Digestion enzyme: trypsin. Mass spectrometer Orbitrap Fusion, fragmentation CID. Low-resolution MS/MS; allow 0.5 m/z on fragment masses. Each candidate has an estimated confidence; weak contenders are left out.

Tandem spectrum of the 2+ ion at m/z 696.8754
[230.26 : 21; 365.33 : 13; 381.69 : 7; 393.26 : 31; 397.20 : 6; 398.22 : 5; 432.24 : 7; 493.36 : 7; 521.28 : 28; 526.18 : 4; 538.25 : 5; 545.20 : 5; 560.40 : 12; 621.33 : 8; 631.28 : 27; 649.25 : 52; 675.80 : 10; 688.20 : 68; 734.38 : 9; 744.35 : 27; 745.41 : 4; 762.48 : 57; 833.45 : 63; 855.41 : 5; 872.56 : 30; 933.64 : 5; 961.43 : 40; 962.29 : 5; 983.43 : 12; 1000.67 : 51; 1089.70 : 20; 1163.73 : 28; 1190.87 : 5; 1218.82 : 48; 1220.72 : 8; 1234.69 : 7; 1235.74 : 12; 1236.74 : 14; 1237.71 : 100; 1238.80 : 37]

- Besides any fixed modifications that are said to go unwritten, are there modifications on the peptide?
  Yes, it carries a TMT 6/10/11-plex tag on the N-terminus.

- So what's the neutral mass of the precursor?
  1391.736 Da, the result of (m/z minus 1.00728) times 2.

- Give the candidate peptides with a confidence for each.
    [TMT6plex]-YQQLAQQER, secure

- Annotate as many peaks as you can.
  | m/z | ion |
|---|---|
| 365.33 | a1 |
| 393.26 | b1 |
| 432.24 | y3 |
| 493.36 | a2 |
| 521.28 | b2 |
| 560.40 | y4 |
| 621.33 | a3 |
| 631.28 | y5 or b3-18 |
| 649.25 | b3 |
| 688.20 | precursor-18(2+) |
| 734.38 | a4 |
| 744.35 | y6 |
| 762.48 | b4 |
| 833.45 | b5 |
| 855.41 | y7-17 |
| 872.56 | y7 |
| 933.64 | a6 |
| 961.43 | b6 |
| 962.29 | b6 isotope |
| 983.43 | y8-17 |
| 1000.67 | y8 |
| 1089.70 | b7 |
| 1218.82 | b8 |

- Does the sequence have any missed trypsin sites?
  Zero.

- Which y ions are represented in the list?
  y3, y4, y6, y7 and y8.